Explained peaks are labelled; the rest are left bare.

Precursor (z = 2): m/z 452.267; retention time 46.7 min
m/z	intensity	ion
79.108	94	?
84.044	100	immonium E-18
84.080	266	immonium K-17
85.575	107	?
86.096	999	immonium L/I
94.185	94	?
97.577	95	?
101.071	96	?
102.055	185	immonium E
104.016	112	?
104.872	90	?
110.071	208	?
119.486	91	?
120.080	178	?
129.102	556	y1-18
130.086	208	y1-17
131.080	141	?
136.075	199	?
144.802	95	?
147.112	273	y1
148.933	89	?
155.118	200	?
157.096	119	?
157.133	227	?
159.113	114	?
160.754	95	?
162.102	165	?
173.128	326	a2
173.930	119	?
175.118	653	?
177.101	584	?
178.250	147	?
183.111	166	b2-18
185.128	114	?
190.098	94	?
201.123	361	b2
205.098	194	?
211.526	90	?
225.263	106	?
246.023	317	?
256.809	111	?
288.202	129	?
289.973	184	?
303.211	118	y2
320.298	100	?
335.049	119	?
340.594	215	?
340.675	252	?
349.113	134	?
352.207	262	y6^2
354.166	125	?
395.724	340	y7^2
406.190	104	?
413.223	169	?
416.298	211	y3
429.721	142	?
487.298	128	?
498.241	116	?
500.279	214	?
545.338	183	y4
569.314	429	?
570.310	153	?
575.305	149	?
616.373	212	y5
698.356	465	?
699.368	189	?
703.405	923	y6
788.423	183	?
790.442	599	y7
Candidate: LSSAELRK
Match probability: 0.99
Modifications: none
Elemental formula: C38H70N12O13
Theoretical neutral mass: 902.5185 Da
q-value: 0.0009
Observed mass: 902.519 Da
Residues the ladder does not order: none

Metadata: Peptides were generated by digestion with trypsin. For these spectra the fragmentation method was HCD.